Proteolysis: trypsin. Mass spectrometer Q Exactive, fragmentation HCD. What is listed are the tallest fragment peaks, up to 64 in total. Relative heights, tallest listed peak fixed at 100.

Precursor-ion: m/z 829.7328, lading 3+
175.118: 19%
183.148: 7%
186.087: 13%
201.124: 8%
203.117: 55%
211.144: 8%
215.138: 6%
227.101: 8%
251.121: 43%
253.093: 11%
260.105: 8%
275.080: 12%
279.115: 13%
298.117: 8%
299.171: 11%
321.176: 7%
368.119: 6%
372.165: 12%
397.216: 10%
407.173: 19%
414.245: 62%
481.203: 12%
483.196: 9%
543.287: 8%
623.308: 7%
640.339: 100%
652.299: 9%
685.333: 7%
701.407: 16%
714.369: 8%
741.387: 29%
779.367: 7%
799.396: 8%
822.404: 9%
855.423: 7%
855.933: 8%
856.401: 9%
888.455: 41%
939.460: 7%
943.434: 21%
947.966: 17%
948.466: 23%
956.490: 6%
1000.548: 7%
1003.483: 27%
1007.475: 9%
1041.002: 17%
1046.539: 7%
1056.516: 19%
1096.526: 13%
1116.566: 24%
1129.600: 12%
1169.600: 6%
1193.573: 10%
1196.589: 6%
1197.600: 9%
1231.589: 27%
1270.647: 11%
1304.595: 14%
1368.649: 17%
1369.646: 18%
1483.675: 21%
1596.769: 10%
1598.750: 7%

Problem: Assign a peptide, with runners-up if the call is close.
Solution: FMQWGQLLDHDLDFTPEPAAR
How sure: 0.99

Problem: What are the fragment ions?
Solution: 175.118 = y1, 414.245 = y4, 543.287 = y5, 640.339 = y6, 741.387 = y7, 888.455 = y8, 1003.483 = y9, 1116.566 = y10, 1231.589 = y11, 1368.649 = y12, 1483.675 = y13, 1596.769 = y14, 855.423 = y15^2, 947.966 = y17^2, 1041.002 = y18^2, 279.115 = b2, 407.173 = b3, 397.216 = y4-17, 623.308 = y6-17, 939.460 = y17-17^2, 1096.526 = y19-17^2, 251.121 = a2, 186.087 = int GQ, 227.101 = int PE, 253.093 = int DH, 260.105 = int MQ, 299.171 = int GQL, 368.119 = int DHD, 372.165 = int QWG, 481.203 = int LDHD, 948.466 = y17^2 iso1, 1369.646 = y12 iso1

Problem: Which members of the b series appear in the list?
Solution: b2 and b3.

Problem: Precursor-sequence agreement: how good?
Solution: The expected m/z is 829.7302, making the error +3.1 ppm.